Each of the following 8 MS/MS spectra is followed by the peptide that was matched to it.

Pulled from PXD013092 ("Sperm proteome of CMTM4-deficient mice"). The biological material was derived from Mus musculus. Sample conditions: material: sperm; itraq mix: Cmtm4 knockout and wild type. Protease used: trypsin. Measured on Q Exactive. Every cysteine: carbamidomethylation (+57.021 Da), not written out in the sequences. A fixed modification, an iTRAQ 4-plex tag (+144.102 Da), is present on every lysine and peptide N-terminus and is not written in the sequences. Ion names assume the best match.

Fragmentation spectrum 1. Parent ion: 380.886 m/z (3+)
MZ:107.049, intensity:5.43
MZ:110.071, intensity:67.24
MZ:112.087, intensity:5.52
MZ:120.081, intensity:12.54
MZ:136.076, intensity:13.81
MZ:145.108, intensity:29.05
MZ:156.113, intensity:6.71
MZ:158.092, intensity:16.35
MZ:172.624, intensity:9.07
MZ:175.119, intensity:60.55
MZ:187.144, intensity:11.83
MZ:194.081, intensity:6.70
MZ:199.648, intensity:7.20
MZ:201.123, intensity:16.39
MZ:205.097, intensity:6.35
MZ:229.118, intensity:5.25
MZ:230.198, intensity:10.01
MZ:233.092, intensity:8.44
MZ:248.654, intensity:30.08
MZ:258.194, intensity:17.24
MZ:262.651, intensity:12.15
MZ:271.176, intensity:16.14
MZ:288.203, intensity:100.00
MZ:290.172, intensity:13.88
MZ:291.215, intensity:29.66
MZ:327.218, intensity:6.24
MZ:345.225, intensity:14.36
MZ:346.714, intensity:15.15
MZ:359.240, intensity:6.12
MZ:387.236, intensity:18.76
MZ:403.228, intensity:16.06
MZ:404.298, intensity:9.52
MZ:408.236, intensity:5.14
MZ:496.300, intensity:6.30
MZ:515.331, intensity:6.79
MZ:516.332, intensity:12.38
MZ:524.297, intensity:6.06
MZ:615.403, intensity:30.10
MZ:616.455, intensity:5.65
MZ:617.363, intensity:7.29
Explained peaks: y(2)+ 288.203, imm. H 110.071, y(1)+ 175.119, cleaved tag 145.108, b(2)+ 387.236, b(1)+ 258.194, internal ID-CO 201.123, y(1)-NH3+ 158.092, y(2)-NH3+ 271.176, y(3)+ 403.228, b(3)++ 262.651, a(1)+ 230.198, y(5)+ 617.363, a(3)+ 496.300, a(2)+ 359.240, b(3)+ 524.297, imm. R-NH3 112.087, internal ID 229.118
Putative peptide: IEHTIDLR [0.99]
Explained intensity: 61%; Backbone bonds with an ion: 6 of 7; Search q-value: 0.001; Observed mass: 1139.636 Da; Order not fixed by the main ion series: T4-I5

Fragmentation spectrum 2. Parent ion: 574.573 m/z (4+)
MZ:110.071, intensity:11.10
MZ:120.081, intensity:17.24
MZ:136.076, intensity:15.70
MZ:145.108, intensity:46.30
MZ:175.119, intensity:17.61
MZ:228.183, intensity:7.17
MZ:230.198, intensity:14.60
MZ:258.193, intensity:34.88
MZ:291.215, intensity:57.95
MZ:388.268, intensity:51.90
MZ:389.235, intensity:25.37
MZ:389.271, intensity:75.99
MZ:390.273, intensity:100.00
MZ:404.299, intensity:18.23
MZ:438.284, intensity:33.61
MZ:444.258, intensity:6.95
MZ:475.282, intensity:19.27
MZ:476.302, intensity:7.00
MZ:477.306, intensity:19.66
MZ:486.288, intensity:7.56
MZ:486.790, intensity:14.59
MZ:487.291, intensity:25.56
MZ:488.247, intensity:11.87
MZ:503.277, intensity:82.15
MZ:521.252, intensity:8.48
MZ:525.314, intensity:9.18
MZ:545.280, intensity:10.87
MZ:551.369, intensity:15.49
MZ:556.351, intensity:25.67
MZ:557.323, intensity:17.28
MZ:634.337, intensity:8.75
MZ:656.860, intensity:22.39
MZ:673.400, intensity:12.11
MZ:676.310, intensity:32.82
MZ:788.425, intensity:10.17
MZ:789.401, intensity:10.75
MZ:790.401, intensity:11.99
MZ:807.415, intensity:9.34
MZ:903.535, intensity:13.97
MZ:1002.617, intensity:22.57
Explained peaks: y(1)+ 291.215, cleaved tag 145.108, y(2)+ 438.284, b(10)++ 656.860, imm. F 120.081, y(3)+ 551.369, b(7)++ 486.790, b(13)-H2O++ 807.415
Putative peptide: SSPGVQKPQDMTSLLFK [0.90]
Explained intensity: 22%; Backbone bonds with an ion: 5 of 16; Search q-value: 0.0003; Observed mass: 2294.263 Da; Order not fixed by the main ion series: S1-K7, P8-D10, M11-L14

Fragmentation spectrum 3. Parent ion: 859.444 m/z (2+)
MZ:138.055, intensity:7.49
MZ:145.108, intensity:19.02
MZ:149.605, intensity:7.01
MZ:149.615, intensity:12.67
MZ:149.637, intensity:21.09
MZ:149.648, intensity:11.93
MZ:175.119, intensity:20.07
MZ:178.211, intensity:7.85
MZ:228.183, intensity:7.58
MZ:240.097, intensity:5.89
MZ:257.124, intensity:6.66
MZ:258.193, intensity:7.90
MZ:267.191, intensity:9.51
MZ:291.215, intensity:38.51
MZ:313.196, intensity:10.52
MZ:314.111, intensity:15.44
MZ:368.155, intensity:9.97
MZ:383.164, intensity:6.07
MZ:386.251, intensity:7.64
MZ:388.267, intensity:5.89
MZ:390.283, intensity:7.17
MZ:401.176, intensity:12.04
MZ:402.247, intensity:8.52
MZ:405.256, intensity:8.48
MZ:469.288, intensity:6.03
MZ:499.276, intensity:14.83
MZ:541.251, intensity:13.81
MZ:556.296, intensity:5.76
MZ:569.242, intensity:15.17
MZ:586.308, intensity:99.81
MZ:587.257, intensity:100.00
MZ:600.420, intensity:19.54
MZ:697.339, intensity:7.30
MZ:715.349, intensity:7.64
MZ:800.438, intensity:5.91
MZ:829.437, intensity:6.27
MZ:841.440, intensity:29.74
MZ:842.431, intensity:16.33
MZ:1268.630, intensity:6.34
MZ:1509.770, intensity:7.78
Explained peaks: y(1)+ 175.119, cleaved tag 145.108, b(1)+ 258.193, b(2)+ 386.251, y(10)-CH4SO+ 1268.630, b(3)-CH4SO+ 469.288, y(6)+ 800.438
Putative peptide: LQM(ox)EQQQQLQQR [0.90]
Explained intensity: 11%; Backbone bonds with an ion: 4 of 11; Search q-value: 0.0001; Observed mass: 1716.873 Da; Order not fixed by the main ion series: M3-Q6, Q7-Q11

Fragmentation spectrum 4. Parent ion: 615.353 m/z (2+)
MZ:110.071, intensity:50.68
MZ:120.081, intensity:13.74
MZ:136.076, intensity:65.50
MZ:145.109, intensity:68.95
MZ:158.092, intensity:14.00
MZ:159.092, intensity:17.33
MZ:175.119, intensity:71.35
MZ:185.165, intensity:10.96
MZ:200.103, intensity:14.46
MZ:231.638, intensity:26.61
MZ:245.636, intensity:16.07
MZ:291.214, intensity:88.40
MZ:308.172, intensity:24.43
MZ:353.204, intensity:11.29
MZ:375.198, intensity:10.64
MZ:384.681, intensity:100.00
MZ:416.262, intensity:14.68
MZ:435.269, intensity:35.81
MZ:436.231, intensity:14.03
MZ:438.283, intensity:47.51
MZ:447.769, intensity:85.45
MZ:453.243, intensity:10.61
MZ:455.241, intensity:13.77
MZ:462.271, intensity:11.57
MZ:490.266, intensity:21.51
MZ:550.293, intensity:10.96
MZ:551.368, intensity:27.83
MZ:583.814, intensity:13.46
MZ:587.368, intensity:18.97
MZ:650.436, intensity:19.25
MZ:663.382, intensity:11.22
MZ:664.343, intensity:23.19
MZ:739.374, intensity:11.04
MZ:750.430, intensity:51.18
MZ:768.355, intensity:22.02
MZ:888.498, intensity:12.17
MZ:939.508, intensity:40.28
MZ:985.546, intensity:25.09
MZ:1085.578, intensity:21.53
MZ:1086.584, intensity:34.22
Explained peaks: y(1)+ 291.214, cleaved tag 145.109, imm. Y 136.076, b(7)+ 939.508, y(3)+ 435.269, b(1)+ 308.172, b(2)+ 455.241, imm. F 120.081
Putative peptide: YFILNGSK [0.85] / none of these [0.15]
Explained intensity: 29%; Backbone bonds with an ion: 4 of 7; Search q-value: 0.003; Observed mass: 1228.691 Da; Order not fixed by the main ion series: I3-N5, G6-S7

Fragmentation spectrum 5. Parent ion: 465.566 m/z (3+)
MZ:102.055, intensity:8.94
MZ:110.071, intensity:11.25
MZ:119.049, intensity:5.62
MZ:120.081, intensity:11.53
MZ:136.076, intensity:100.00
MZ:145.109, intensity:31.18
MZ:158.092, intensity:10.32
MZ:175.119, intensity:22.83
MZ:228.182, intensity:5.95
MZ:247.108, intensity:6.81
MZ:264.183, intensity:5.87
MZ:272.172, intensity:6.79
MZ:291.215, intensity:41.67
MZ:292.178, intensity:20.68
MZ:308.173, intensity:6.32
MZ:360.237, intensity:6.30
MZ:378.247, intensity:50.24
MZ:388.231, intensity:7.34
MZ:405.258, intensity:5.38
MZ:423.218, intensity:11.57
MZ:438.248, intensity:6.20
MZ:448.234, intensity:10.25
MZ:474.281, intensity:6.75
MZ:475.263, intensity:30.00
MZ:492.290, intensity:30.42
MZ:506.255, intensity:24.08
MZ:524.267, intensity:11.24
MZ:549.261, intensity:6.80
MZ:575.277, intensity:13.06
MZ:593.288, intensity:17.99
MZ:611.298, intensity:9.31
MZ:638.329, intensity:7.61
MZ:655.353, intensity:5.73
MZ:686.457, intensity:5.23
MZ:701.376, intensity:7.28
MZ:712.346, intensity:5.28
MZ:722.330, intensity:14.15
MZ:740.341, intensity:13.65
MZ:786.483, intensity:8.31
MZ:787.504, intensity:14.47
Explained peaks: imm. Y 136.076, y(2)+ 378.247, y(1)+ 291.215, cleaved tag 145.109, y(3)+ 492.290, y(3)-NH3+ 475.263, b(3)-H2O+ 506.255, b(1)+ 292.178, b(4)-H2O+ 593.288, b(5)-H2O+ 722.330, b(5)+ 740.341, b(2)+ 423.218, imm. F 120.081, b(3)+ 524.267, b(4)+ 611.298, imm. E 102.055, y(4)-NH3+ 638.329, y(3)-H2O+ 474.281, y(2)-H2O+ 360.237, a(1)+ 264.183, y(4)+ 655.353, a(5)+ 712.346
Putative peptide: FMTSEYNSK [0.99]
Explained intensity: 74%; Backbone bonds with an ion: 8 of 8; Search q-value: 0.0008; Observed mass: 1393.676 Da; Order not fixed by the main ion series: none

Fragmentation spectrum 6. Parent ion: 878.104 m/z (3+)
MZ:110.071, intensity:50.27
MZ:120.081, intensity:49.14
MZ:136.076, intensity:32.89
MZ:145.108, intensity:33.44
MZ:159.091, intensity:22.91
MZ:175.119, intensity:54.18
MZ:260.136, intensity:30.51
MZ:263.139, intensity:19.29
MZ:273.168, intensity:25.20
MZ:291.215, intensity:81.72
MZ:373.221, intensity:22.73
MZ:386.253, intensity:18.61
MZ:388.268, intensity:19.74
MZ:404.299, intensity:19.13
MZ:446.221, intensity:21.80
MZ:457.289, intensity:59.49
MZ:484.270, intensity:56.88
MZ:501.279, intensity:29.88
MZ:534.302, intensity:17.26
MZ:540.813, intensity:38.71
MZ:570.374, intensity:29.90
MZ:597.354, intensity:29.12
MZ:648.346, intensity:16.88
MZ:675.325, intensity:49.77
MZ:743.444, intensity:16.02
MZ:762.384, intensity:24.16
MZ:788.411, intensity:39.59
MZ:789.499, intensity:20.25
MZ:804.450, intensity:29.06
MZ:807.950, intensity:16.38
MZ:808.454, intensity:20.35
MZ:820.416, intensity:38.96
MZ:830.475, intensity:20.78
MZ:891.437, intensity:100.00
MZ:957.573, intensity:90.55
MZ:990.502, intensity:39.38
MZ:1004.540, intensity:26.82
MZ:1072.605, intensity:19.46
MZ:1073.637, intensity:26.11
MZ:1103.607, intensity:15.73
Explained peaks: y(1)+ 291.215, b(5)+ 675.325, imm. F 120.081, b(6)+ 788.411, cleaved tag 145.108, imm. Y 136.076, b(1)+ 260.136, b(2)+ 373.221, y(3)+ 534.302
Putative peptide: DIMGNIFTLVQEGGVCGYNEK [0.90]
Explained intensity: 26%; Backbone bonds with an ion: 6 of 20; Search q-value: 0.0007; Observed mass: 2631.290 Da; Order not fixed by the main ion series: M3-N5, F7-Y18, N19-E20

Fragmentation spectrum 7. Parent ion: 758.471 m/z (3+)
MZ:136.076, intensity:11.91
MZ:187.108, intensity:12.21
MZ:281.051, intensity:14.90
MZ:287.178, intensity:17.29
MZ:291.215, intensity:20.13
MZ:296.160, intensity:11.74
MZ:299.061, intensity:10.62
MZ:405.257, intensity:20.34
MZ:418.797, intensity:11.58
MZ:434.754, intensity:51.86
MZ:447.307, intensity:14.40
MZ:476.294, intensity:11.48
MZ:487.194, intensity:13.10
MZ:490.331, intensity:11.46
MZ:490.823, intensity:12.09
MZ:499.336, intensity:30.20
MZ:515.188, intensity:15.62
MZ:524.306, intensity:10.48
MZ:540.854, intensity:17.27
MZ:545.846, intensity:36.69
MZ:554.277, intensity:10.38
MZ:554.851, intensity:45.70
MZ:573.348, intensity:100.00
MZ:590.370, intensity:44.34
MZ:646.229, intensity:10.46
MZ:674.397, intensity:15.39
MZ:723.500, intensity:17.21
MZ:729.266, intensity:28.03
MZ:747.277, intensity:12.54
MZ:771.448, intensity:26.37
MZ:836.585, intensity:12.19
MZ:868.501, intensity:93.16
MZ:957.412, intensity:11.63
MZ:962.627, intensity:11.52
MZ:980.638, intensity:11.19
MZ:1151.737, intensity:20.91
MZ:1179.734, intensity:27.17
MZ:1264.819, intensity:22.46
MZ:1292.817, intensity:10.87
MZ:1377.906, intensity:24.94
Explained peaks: y(4)+ 573.348, y(7)+ 868.501, y(7)++ 434.754, b(9)++ 554.851, b(10)++ 590.370, b(9)-H2O++ 545.846, b(10)+ 1179.734, y(6)+ 771.448, a(11)+ 1264.819, a(10)+ 1151.737, y(2)+ 405.257, y(1)+ 291.215, y(4)++ 287.178, b(5)+ 723.500, y(5)+ 674.397, b(7)++ 447.307, b(6)+ 836.585, b(8)++ 490.823, internal PPT 296.160, b(6)++ 418.797, b(8)-H2O+ 962.627, y(3)+ 476.294, b(8)+ 980.638, b(11)+ 1292.817
Putative peptide: RPLLVLGSQALLPPTPANK [0.99]
Explained intensity: 73%; Backbone bonds with an ion: 14 of 18; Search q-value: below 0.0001; Observed mass: 2272.391 Da; Order not fixed by the main ion series: R1-V5

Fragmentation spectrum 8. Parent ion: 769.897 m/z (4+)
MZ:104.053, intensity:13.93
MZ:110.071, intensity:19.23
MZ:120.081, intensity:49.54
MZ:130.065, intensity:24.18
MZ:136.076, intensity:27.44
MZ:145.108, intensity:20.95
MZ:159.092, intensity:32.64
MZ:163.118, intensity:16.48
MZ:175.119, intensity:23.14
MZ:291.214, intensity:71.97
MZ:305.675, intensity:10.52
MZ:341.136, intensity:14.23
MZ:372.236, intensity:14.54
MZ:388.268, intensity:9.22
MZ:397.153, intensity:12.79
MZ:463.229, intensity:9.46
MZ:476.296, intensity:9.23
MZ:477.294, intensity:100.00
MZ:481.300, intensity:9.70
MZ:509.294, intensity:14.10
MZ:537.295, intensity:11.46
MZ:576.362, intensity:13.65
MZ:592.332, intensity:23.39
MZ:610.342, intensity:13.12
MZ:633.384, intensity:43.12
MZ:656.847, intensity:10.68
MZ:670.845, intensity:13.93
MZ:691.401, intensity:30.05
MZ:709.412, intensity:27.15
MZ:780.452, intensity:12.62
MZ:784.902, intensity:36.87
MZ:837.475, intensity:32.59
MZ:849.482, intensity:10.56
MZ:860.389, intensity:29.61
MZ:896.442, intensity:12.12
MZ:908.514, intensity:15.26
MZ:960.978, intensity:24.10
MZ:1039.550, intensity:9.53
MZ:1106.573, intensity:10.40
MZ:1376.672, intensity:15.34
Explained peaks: y(2)+ 477.294, y(1)+ 291.214, imm. F 120.081, y(4)+ 633.384, b(13)++ 784.902, imm. W 159.092, y(6)+ 837.475, b(5)-H2O+ 691.401, b(5)+ 709.412, b(16)-H2O++ 960.978, b(4)-H2O+ 592.332, cleaved tag 145.108, imm. H 110.071, y(7)+ 908.514, b(2)+ 372.236, b(3)+ 509.294, imm. M 104.053, b(11)++ 670.845, y(3)+ 576.362, b(4)+ 610.342, y(5)+ 780.452, b(4)++ 305.675, b(9)+ 1106.573, a(3)+ 481.300, y(8)+ 1039.550, internal PHLD 463.229
Putative peptide: NLHTVPGENPHLDPWSVMAGFGVWK [0.99]
Explained intensity: 75%; Backbone bonds with an ion: 15 of 24; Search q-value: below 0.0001; Observed mass: 3075.559 Da; Order not fixed by the main ion series: N1-L2, P6-N9, P10-H11, L12-D13, P14-V17